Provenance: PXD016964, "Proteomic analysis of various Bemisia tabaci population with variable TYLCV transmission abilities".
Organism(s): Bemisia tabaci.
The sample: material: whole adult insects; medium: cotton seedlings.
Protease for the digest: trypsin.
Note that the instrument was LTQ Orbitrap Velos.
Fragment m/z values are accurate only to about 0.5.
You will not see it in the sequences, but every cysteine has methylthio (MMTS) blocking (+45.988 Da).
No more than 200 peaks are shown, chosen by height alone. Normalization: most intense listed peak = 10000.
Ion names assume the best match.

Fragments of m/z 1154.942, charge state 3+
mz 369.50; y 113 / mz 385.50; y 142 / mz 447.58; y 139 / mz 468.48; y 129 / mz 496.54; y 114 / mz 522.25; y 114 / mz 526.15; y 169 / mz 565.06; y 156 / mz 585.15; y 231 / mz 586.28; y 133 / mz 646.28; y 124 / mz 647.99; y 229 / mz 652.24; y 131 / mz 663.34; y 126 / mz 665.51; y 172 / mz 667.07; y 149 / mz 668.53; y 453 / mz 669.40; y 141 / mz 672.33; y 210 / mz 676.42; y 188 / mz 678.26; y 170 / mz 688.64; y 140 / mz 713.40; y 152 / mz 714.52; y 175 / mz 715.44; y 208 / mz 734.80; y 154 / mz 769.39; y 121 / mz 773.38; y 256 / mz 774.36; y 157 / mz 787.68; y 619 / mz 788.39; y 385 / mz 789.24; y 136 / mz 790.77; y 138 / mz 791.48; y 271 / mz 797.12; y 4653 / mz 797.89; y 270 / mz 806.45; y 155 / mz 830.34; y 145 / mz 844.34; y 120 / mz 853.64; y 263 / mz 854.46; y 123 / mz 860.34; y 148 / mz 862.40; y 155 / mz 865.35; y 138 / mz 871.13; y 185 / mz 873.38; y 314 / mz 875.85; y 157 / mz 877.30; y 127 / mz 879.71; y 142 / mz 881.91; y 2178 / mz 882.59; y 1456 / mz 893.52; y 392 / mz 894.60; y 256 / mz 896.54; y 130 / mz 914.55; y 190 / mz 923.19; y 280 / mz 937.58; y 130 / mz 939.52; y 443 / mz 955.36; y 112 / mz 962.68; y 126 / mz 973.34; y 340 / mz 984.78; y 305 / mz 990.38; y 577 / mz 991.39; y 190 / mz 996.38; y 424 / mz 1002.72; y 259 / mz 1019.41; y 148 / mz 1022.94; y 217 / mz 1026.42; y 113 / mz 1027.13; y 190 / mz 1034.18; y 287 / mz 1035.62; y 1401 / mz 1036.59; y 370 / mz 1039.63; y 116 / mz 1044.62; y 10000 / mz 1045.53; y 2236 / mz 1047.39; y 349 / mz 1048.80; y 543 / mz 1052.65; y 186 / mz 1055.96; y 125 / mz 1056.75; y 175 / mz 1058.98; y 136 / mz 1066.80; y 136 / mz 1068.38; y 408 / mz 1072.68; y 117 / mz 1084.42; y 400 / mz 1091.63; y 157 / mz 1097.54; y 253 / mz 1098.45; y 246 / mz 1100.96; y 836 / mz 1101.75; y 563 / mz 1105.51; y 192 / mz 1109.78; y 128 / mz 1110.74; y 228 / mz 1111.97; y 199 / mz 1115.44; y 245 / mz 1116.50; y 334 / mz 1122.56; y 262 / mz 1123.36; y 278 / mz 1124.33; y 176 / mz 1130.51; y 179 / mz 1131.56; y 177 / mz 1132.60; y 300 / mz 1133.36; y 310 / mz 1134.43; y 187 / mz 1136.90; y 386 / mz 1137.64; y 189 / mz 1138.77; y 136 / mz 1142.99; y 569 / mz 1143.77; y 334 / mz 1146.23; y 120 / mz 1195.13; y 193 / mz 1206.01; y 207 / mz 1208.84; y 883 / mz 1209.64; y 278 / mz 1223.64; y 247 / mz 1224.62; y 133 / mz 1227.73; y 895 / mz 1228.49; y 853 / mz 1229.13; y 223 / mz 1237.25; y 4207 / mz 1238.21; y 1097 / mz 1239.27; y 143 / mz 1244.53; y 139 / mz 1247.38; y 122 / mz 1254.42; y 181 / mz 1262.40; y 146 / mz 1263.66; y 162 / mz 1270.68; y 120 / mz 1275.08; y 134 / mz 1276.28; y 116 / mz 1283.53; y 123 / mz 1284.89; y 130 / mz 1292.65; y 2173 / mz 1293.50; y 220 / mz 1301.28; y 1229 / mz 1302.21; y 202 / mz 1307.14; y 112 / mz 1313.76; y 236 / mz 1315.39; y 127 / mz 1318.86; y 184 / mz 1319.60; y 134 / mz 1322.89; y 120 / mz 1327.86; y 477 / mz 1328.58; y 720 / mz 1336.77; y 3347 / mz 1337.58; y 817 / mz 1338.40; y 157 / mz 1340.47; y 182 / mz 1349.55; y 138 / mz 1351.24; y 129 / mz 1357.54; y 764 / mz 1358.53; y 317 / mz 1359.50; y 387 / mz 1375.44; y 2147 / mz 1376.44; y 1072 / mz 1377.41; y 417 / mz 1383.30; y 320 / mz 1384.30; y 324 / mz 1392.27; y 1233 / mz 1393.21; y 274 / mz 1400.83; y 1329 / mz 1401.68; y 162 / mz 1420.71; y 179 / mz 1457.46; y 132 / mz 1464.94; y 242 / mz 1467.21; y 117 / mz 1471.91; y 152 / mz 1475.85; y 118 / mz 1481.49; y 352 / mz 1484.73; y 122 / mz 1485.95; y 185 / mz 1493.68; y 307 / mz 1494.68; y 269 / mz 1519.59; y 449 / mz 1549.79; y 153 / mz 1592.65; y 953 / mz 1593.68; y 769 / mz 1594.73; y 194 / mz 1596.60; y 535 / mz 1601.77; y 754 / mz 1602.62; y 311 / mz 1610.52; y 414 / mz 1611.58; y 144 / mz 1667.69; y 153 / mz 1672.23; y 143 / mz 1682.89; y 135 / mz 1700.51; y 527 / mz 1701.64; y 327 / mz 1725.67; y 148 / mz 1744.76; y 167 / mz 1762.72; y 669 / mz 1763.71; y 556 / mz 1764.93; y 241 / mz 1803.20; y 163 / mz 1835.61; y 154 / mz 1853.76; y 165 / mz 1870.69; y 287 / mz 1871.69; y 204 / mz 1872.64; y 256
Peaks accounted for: 668.53 [y6+], 893.52 [y8+], 1122.56 [y11+], 1223.64 [y12+], 797.12 [y16++], 853.64 [y17++], 881.91 [y18++], 939.52 [y19++], 1044.62 [y21++], 1208.84 [y24++], 1237.25 [y25++], 1301.28 [y26++], 1336.77 [y27++], 1400.83 [y28++], 791.48 [b6+], 990.38 [b8+], 1047.39 [b9+], 1375.44 [b12+], 1610.52 [b31++], 1035.62 [y21-H2O++], 773.38 [b6-H2O+], 1292.65 [y26-NH3++ or y26-H2O++], 1592.65 [y16+ or y31-H2O++], 669.40 [y6+ M+1], 774.36 [b6-H2O+ M+1], 894.60 [y8+ M+1], 991.39 [b8+ M+1], 1224.62 [y12+ M+1], 1376.44 [b12+ M+1]
Match: LFSEWQAQGTNIPLDGIPSNATAGTPKPAKQPK
Confidence in the match: 99%
Could also be: none
Modifications: none
Elemental formula: C155H244N42O48
Monoisotopic mass: 3461.7943 Da
Matched intensity: 46%
Backbone bonds with an ion: 15 of 32
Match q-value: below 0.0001
Protein's organism: Bemisia tabaci
Measured neutral mass: 3461.804 Da
Order not fixed by the main ion series: L1-W5, T10-I12, P13-L14, P18-A21, A23-T25, P26-K27, P28-Q31, P32-K33